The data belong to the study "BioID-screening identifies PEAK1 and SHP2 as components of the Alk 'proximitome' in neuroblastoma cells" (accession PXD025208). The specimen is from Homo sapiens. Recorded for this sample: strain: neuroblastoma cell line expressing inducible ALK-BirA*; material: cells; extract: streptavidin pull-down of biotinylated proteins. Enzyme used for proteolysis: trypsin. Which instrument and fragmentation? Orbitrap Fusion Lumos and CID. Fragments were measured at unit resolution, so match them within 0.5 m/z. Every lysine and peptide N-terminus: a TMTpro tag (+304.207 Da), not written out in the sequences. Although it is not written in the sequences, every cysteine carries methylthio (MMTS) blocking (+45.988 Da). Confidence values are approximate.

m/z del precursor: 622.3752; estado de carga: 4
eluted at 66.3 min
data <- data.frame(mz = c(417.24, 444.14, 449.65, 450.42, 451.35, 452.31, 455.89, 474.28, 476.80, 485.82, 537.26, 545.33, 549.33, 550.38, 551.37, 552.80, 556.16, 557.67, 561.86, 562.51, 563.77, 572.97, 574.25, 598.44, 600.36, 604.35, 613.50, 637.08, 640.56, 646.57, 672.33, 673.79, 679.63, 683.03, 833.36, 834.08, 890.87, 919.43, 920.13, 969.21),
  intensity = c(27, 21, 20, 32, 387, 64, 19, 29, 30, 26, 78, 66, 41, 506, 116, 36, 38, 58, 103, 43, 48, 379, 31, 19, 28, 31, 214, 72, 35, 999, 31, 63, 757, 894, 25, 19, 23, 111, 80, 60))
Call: KAEVNTIPGFDGVVK
Assignment confidence: good, 90%
Explained intensity: 40% | Protein match: Propionyl-CoA carboxylase alpha chain, mitochondrial (PCCA, P05165) | Protein positions: 186-200 | Protein's organism: Homo sapiens | Precursor neutral mass: 2485.472 Da
Fragment ions: 451.35 [y1], 452.31 [y1 iso1], 550.38 [y2], 551.37 [y2 iso1], 561.86 [y8++], 683.03 [b7++], 919.43 [b12++], 969.21 [b13++]